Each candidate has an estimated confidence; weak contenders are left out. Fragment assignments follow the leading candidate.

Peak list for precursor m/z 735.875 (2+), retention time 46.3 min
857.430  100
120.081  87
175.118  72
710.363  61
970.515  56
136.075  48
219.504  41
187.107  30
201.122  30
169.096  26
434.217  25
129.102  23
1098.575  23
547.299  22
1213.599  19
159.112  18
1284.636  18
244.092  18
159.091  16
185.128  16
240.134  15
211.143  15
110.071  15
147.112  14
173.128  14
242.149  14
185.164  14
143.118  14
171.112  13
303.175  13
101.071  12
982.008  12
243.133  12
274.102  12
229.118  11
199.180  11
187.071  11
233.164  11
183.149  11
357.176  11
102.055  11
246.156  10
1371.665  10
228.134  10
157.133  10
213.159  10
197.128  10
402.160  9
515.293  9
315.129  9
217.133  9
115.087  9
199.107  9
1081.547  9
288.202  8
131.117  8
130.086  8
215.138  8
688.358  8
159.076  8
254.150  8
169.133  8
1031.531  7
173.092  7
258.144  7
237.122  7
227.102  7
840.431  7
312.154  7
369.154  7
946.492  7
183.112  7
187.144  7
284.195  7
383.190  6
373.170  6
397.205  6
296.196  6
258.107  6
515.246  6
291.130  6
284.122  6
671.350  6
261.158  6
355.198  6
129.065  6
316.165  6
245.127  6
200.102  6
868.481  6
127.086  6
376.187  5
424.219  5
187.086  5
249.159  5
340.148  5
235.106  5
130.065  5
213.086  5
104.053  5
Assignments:
imm(Q): 101.071
imm(M): 104.053
imm(F): 120.081
imm(Y): 136.075
SA internal: 159.076
a2: 159.112
b2-H2O: 169.096
y1: 175.118
AD internal: 187.071
b2: 187.107
LF-CO internal: 233.164
b3-H2O: 240.134
QL internal: 242.149
DQ internal: 244.092
b3: 258.144
LF internal: 261.158
SAD internal: 274.102
y2: 303.175
ADQ internal: 315.129
DQL internal: 357.176
b4: 373.170
SADQ internal: 402.160
LFY internal: 424.219
y3: 434.217
y4: 547.299
y5: 710.363
y6: 857.430
y7: 970.515
y8-NH3: 1081.547
y8: 1098.575
y9: 1213.599
y10: 1284.636
y11: 1371.665
Plausible peptides: {"VSADQLFYLMQR": 0.99}
Calculated monoisotopic mass: 1469.7337 Da | Share of listed intensity explained: 56% | Bonds covered: 11 of 11 | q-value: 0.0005 | Observed mass: 1469.735 Da

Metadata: Ancient human dental calculus specimens were analysed to compare how the demineralisation acid (EDTA or HCl) and the protein extraction method (ultrafiltration, acetone precipitation or SP3 magnetic beads) affect recovered proteome complexity and sequence coverage. Soluble and insoluble (GuHCl) protein fractions were processed separately or pooled, with extraction blanks run alongside. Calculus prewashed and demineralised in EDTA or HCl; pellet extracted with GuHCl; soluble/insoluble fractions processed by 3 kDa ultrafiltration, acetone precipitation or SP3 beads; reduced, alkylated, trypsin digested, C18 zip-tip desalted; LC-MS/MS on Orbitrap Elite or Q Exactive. Experimental condition: organism: Homo sapiens; material: ancient dental calculus; protein fraction: insoluble (GuHCl). Protease for the digest: trypsin.